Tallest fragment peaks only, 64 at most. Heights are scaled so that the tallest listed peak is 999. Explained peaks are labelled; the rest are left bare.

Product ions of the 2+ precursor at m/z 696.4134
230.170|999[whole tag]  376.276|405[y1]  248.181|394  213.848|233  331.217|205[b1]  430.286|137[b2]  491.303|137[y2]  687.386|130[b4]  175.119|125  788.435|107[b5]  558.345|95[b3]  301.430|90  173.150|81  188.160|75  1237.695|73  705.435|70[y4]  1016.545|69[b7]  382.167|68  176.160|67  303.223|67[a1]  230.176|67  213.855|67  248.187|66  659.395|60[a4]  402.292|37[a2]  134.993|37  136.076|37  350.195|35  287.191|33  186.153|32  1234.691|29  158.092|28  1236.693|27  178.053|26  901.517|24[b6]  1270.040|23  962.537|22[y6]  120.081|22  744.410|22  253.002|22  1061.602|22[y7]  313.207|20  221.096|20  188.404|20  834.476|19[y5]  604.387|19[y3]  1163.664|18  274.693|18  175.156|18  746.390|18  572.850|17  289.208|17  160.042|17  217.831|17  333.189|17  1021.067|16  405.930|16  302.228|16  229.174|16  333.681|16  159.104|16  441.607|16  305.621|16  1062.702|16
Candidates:
1. [TMT6plex]-TVQETIDK[TMT6plex] (secure)
Mods: a TMT 6/10/11-plex tag on the N-terminus and a TMT 6/10/11-plex tag on K8 | Molecular formula: C55[13C]8H108N12[15N]2O20 | Calculated monoisotopic mass: 1390.8073 Da | Error: +3.5 ppm | Intensity explained: 55% | Bond coverage: 7 of 7 | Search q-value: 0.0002 | Observed mass: 1390.812 Da | Residues the ladder does not order: none

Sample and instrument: The analysed material came from Mus musculus. Conditions of this sample: run type: fraction series; material: hippocampus; time: 12 months of age; extract: RIPA-insoluble fraction (8 M urea, 2% SDS); tmt mix: wild type and N40K transgenic; fraction: 35. Cleaved with trypsin. The measurements used Q Exactive HF as the mass spectrometer and HCD for fragmentation.